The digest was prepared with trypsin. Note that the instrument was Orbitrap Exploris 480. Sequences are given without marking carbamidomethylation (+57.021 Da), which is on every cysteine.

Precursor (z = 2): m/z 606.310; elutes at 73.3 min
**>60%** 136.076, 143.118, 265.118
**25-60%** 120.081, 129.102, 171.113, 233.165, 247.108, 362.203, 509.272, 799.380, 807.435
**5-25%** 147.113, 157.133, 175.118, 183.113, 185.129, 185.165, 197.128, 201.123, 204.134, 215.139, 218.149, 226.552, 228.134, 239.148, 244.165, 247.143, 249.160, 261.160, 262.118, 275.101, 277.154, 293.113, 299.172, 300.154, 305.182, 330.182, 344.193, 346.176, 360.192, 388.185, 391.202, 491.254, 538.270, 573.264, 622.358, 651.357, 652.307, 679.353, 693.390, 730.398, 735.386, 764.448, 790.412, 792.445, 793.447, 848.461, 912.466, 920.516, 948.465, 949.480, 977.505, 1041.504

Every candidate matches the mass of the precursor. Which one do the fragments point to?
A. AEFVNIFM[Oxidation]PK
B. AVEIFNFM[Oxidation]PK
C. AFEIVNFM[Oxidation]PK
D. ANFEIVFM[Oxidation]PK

Answer: B (AVEIFNFM[Oxidation]PK). Totals of matched b and y ions: 5 for A, 10 for B, 5 for C and 4 for D.

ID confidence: near certain, 99%
Assignments: 120.08 (Imm-F), 129.10 (y1-H2O), 143.12 (a2), 147.11 (y1), 171.11 (b2), 244.17 (y2), 300.15 (b3), 391.20 (y3), 538.27 (y4), 652.31 (y5), 735.39 (y6-CH4SO), 799.38 (y6), 848.46 (y7-CH4SO), 912.47 (y7), 977.51 (y8-CH4SO), 1041.50 (y8)
Probably co-isolated: EYLNAIFGTGK/2 at m/z 606.82, with 204.13 (y2), 293.11 (b2), 305.18 (y3), 362.20 (y4), 509.27 (y5), 622.36 (y6), 693.39 (y7), 807.44 (y8), 920.52 (y9)